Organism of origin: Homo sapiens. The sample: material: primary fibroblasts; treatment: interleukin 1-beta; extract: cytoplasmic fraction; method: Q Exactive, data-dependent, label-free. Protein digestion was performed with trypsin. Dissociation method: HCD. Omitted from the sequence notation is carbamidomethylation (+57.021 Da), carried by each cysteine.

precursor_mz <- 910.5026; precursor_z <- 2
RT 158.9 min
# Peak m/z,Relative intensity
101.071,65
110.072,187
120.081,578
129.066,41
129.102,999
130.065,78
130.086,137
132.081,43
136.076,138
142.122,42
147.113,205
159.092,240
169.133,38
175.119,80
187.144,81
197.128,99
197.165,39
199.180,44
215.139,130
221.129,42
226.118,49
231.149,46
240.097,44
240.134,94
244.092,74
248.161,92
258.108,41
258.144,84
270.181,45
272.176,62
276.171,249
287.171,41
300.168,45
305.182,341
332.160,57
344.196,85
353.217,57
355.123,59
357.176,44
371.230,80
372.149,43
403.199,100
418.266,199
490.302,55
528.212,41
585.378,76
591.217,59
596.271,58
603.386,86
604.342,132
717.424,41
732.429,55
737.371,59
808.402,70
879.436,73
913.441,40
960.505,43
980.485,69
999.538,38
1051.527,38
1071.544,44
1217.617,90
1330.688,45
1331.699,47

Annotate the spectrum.
147.113,y1 +K
248.161,y2 +T
305.182,y3 +G
418.266,y4 +I
604.342,y5 +W
717.424,y6 +L
960.505,y8 +DQ
1217.617,y10 +EQ
1330.688,y11 +L
215.139,b2 +LT
490.302,b4 +FK
603.386,b5 +L
732.429,b6 +E
129.102,y1-18
130.086,y1-17
287.171,y3-18
1071.544,y9-17
197.128,b2-18
344.196,b3-18
585.378,b5-18
187.144,a2
240.097,internal EQ-18
244.092,internal QD
258.108,internal EQ
272.176,internal LW-28
276.171,internal FK
300.168,internal LW
353.217,internal KLE-18
357.176,internal DQL
371.230,internal KLE
372.149,internal QDQ
101.071,Imm-Q
120.081,Imm-F
159.092,Imm-W
1331.699,y11 iso1

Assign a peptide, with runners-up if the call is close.
#1 LTFKLEQDQLWIGTK	99%

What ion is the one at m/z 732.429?
The ion b6 accounts for m/z 732.429: the first 6 residues (LTFKLE), charge 1+.

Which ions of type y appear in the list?
y1, y2, y3, y4, y5, y6, y8, y10 and y11.